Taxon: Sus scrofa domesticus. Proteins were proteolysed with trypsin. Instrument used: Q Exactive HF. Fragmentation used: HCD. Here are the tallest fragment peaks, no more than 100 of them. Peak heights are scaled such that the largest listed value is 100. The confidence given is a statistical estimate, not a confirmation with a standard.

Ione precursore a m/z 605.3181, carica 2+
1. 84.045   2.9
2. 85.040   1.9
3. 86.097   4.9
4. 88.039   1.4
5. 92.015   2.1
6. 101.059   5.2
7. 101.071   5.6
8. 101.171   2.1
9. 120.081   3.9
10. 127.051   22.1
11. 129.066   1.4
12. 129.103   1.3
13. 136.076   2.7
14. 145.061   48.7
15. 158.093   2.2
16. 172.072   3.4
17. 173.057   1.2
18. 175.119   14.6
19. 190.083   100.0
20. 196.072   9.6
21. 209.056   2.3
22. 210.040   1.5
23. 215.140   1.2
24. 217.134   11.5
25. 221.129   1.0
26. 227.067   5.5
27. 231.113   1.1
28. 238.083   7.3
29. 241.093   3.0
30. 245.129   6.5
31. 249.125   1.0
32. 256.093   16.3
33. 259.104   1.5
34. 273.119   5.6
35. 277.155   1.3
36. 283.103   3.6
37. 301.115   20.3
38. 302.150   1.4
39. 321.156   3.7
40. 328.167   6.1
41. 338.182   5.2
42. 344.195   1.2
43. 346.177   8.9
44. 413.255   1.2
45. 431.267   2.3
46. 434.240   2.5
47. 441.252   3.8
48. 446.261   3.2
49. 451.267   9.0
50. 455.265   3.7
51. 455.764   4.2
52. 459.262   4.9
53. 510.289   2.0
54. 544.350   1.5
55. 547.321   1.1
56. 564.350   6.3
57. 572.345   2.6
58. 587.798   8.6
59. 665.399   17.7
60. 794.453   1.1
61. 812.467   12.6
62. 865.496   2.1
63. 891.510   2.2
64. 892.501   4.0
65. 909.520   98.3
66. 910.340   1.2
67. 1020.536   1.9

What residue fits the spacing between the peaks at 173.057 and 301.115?
The observed gap, 128.058, agrees with the residue mass of glutamine (Q), 128.059.

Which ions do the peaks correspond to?
175.119 -> y1 +R; 338.182 -> y2 +Y; 451.267 -> y3 +L; 564.350 -> y4 +I; 665.399 -> y5 +T; 812.467 -> y6 +F; 909.520 -> y7 +P; 455.265 -> y7(2+); 173.057 -> b1 +[Carbamidomethyl]-D; 301.115 -> b2 +Q; 158.093 -> y1-17; 321.156 -> y2-17; 434.240 -> y3-17; 547.321 -> y4-17; 794.453 -> y6-18; 891.510 -> y7-18; 892.501 -> y7-17; 446.261 -> y7-18(2+); 510.289 -> y8-18(2+); 283.103 -> b2-18; 145.061 -> a1; 273.119 -> a2; 215.140 -> internal TI; 217.134 -> internal PF-28; 221.129 -> internal FT-28; 231.113 -> internal FT-18; 245.129 -> internal PF; 249.125 -> internal FT; 277.155 -> internal LY; 328.167 -> internal PFT-18; 346.177 -> internal PFT; 459.262 -> internal PFTI; 572.345 -> internal PFTIL; 84.045 -> Q-17 immonium; 86.097 -> L/I immonium; 88.039 -> D immonium; 101.071 -> Q immonium; 120.081 -> F immonium; 136.076 -> Y immonium; 455.764 -> y7(2+)+i

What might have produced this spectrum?
  [Carbamidomethyl]-DQPFTILYR: 0.85

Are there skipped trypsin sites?
It has none.